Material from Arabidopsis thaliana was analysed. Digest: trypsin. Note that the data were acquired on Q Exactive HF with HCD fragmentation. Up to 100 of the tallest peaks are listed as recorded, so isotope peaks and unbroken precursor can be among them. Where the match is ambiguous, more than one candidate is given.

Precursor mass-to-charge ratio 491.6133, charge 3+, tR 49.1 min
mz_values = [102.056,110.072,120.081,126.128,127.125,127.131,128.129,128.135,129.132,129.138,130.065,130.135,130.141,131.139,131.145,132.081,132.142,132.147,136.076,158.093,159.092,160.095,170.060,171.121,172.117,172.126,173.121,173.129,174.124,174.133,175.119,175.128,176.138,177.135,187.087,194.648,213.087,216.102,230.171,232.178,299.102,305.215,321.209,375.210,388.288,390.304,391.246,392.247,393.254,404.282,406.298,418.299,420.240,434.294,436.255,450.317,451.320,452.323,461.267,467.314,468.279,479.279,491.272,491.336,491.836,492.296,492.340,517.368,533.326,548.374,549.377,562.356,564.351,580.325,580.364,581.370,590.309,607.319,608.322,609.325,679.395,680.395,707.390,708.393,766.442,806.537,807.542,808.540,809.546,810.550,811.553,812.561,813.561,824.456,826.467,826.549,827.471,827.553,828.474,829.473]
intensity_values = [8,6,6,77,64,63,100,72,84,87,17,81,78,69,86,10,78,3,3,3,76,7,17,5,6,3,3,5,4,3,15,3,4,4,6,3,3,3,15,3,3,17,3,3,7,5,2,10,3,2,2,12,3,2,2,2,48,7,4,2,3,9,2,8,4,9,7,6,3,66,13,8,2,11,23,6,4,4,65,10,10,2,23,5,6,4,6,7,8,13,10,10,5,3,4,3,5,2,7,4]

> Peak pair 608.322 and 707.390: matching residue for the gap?
For a gap of 99.068, the match is valine (V), with residue mass 99.068.

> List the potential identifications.
- [TMTpro]-SSEVWEK[TMTpro] | 0.99

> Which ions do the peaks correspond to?
102.056 immonium E, 126.128 reporter, 127.125 reporter, 127.131 reporter, 128.129 reporter, 128.135 reporter, 129.132 reporter, 129.138 reporter, 130.135 reporter, 130.141 reporter, 131.139 reporter, 131.145 reporter, 132.142 reporter, 132.147 reporter, 159.092 immonium W, 160.095 immonium W 13C, 305.215 tag ion, 375.210 y3-NH3^2+, 392.247 b1, 434.294 y1-NH3, 451.320 y1, 452.323 y1 13C, 461.267 b2-H2O, 479.279 b2, 562.356 y2-H2O, 580.325 a3, 580.364 y2, 581.370 y2 13C, 590.309 b3-H2O, 608.322 b3, 609.325 b3 13C, 679.395 a4, 680.395 a4 13C, 707.390 b4, 708.393 b4 13C, 766.442 y3

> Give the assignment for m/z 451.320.
m/z 451.320 is y1: the last residue (K), charge 1+.

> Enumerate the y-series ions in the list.
y1, y2 and y3.